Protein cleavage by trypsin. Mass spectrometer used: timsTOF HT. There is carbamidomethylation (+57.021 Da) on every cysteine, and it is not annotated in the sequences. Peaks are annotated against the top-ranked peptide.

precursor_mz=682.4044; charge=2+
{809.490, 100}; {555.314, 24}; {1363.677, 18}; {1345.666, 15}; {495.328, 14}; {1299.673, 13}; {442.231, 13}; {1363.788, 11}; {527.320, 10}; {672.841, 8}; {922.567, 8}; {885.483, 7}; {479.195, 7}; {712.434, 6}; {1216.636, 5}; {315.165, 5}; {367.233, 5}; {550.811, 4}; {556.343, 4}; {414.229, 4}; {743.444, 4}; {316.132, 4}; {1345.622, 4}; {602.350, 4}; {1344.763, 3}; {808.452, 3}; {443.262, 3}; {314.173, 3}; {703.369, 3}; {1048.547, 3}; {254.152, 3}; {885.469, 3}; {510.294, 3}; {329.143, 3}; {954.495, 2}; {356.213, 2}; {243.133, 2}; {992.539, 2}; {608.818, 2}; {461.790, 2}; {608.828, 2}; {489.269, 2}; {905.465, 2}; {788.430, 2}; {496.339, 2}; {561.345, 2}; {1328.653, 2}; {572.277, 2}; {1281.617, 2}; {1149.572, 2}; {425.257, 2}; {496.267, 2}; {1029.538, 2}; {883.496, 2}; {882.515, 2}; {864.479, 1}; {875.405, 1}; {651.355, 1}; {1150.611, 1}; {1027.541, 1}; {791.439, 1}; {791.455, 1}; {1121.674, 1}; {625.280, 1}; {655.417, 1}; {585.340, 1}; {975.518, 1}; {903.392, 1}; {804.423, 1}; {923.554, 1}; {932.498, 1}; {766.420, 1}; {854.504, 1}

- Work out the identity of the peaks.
  315.165 y3, 443.262 y4, 556.343 y5, 655.417 y6, 712.434 y7, 809.490 y8, 922.567 y9, 461.790 y9 2+, 1121.674 y11, 561.345 y11 2+, 243.133 b2, 314.173 b3, 442.231 b4, 555.314 b5, 808.452 b8, 791.439 b8-NH3, 527.320 a5, 1363.788 prec, 254.152 int(PGV), 329.143 int(EAQ), 367.233 int(LPGV), 495.328 int(PGVLK)

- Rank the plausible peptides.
  1) LEAQLPGVLKPQA: 99%

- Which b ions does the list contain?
  b2, b3, b4, b5 and b8.